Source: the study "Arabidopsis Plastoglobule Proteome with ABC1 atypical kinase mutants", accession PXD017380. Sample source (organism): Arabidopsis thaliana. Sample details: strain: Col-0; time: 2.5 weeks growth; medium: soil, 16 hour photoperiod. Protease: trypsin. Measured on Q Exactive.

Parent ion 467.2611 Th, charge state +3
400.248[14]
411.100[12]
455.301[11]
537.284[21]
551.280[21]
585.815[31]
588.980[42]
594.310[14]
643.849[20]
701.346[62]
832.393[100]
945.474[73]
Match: IVNKLMN(deam)GEVGPK
How sure: 95%
Mods: deamidation on N7; Chemical formula: C61H106N16O19S; Intensity explained: 75%; Bonds covered: 7 of 12; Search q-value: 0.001; Neutral mass: 1398.761 Da; Residues whose order the peaks leave open: N7-E9, V10-K13
Peak annotations: 400.248 [y4+] | 701.346 [y7+] | 832.393 [y8+] | 945.474 [y9+] | 537.284 [y10++] | 594.310 [y11++] | 643.849 [y12++] | 455.301 [b4+]